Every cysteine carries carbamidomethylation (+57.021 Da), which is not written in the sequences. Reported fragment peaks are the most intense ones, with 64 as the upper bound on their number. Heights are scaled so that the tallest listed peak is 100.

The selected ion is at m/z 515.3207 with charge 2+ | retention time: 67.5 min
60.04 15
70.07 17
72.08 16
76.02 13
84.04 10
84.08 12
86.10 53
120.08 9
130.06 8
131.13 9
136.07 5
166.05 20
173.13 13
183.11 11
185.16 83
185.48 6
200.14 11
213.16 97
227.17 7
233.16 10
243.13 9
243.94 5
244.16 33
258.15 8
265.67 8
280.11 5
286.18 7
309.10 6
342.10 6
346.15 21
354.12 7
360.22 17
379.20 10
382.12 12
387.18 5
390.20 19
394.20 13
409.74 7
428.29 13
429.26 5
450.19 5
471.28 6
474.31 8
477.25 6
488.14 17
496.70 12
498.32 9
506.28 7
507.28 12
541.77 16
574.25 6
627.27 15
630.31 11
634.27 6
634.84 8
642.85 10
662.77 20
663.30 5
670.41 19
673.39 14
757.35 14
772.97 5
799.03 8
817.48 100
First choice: VIFIEAIPK (95%)
Molecular formula: C51H84N10O12
Calculated monoisotopic mass: 1028.6270 Da
Error: -0.2 ppm
Intensity explained: 50%
Bonds covered: 5 of 8
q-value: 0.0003
Protein: 4-coumarate--CoA ligase (L484_001358, W9SE26)
Protein positions: 517-525
Precursor neutral mass: 1028.627 Da
Identified fragments:
imm(P): 70.07
imm(V): 72.08
imm(E-H2O): 84.04
imm(L/I): 86.10
imm(F): 120.08
a2: 185.16
b2: 213.16
internal IE: 243.13
y2: 244.16
b3: 360.22
y4: 428.29
y6: 670.41
b6: 673.39
y7: 817.48

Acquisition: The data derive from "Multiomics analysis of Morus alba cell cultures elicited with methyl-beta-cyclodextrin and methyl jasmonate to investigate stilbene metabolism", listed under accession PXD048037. Sample origin: Morus alba. Sample conditions: material: suspension culture cells; extract: total protein, phenol extraction, tryptic digest; time: 72 h. Protein digestion was performed with trypsin. Data were collected with CID fragmentation on 6550 iFunnel Q-TOF LC/MS.